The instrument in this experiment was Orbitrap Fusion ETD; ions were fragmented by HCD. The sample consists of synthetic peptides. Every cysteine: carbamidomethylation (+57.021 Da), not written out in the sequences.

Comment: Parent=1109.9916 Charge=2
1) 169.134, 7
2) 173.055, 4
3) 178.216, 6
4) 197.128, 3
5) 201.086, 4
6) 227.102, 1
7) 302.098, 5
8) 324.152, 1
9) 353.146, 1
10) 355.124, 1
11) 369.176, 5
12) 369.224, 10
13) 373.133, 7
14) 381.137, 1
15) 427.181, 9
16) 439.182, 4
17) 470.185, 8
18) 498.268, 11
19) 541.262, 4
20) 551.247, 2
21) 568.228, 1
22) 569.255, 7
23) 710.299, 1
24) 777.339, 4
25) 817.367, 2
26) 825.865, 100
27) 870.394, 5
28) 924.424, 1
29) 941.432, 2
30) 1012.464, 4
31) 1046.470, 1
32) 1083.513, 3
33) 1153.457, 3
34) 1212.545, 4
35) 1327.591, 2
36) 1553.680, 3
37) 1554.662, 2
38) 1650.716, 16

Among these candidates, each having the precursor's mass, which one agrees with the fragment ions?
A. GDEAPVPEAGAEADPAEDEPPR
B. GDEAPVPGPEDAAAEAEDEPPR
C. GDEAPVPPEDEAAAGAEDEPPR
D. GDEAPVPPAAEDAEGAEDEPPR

Chosen: C (GDEAPVPPEDEAAAGAEDEPPR). Matches among the b and y ions: 11 for A, 11 for B, 16 for C and 12 for D.

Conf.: 0.99
Identified fragments: 169.13 -> int(PV-CO) | 173.06 -> b2+ | 197.13 -> int(PV) | 201.09 -> int(EA) | 227.10 -> int(PE) | 302.10 -> b3+ | 324.15 -> int(PPE) | 355.12 -> b4-H2O+ | 369.22 -> y3+ | 373.13 -> b4+ | 439.18 -> int(PPED) | 470.19 -> b5+ | 498.27 -> y4+ | 541.26 -> a6+ | 551.25 -> b6-H2O+ | 568.23 -> int(PPEDE) | 569.26 -> b6+ | 777.34 -> y15++ | 825.87 -> y16++ | 870.39 -> y8+ | 941.43 -> y9+ | 1012.46 -> y10+ | 1083.51 -> y11+ | 1212.55 -> y12+ | 1553.68 -> y15+ | 1554.66 -> y15+ isotope | 1650.72 -> y16+